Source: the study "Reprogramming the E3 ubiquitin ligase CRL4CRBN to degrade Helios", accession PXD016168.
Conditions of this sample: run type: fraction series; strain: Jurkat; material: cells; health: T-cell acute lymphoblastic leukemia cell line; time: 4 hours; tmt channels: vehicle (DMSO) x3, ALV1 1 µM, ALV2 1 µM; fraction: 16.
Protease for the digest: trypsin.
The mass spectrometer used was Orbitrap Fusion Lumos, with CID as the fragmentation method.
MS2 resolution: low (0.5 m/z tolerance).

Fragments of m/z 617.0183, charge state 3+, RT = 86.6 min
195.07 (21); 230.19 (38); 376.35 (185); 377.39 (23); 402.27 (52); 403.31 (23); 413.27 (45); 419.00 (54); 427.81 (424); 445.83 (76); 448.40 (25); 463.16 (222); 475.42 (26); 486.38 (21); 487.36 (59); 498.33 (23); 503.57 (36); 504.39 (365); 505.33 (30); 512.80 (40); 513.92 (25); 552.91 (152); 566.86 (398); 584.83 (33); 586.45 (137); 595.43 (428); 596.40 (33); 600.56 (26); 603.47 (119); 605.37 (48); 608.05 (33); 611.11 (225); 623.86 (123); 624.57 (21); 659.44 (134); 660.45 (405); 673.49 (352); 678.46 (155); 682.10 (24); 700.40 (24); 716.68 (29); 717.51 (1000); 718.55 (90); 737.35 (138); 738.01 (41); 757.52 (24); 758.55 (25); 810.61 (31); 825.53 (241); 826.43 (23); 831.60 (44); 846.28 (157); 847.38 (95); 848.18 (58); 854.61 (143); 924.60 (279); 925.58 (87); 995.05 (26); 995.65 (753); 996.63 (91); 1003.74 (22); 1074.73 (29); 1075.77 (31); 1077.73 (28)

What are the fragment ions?
376.35 -> y1, 427.81 -> y6^2, 448.40 -> b2, 463.16 -> b6^2 or y7^2, 486.38 -> y2-H2O, 487.36 -> y2-NH3, 498.33 -> b7^2, 504.39 -> y2, 505.33 -> y2 M+1, 512.80 -> y8^2, 566.86 -> b8^2, 595.43 -> b9^2, 603.47 -> y3, 611.11 -> prec-H2O^3, 623.86 -> b10^2, 660.45 -> y4, 673.49 -> b11^2, 678.46 -> b4, 717.51 -> y5, 718.55 -> y5 M+1, 737.35 -> b12^2 or y12^2, 825.53 -> b5, 826.43 -> b5 M+1, 854.61 -> y6, 924.60 -> b6, 995.65 -> b7, 996.63 -> b7 M+1

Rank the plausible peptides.
[+229.1629]-FATEFVAHGGVQK[+229.1629]
Reliability: high, 99%

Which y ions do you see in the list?
y1, y2, y3, y4, y5, y6 and y8.

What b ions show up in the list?
b2, b4, b5, b6, b7, b8, b9, b10 and b11.